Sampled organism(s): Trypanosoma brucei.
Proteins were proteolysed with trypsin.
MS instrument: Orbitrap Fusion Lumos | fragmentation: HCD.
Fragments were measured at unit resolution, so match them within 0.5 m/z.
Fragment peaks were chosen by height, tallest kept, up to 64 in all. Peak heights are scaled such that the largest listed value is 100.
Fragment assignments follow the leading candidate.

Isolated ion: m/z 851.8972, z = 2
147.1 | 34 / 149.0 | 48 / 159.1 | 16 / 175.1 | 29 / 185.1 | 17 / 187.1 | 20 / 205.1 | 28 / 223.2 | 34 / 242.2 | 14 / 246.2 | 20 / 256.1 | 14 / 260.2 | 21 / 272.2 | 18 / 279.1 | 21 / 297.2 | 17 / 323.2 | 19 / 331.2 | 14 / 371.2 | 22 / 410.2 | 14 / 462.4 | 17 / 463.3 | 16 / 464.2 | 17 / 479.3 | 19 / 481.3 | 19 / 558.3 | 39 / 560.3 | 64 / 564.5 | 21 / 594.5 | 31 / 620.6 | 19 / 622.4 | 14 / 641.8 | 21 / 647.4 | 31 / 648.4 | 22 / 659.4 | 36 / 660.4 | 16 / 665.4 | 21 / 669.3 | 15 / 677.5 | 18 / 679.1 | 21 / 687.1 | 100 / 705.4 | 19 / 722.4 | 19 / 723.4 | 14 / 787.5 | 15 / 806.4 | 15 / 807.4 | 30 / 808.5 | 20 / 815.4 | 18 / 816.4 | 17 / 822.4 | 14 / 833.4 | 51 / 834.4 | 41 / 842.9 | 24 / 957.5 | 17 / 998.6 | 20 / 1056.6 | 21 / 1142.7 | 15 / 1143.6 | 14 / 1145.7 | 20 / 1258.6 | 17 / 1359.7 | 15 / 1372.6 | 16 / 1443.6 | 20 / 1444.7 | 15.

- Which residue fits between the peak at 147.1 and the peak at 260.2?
  With a residue mass of 113.1, leucine or isoleucine (L/I) matches the gap of 113.1.

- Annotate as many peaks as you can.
  - 687.1: b12++
- 560.3: y5
- 558.3: b5
- 147.1: y1
- 647.4: y6
- 842.9: precursor-H2O++
- 641.8: y11++
- 260.2: y2
- 1056.6: b9
- 998.6: y9
- 246.2: a3
- 1145.7: y10
- 1443.6: b13
- 722.4: b13++
- 479.3: b8++
- 705.4: b6
- 957.5: b8
- 1372.6: b12
- 787.5: y14++
- 1444.7: b13 M+1
- 256.1: b3-H2O
- 331.2: y3
- 242.2: y2-H2O

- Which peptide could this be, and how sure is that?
  (ac)-SSGFHFHDVSNDAIK
Estimated probability: 0.99
Other contenders: none found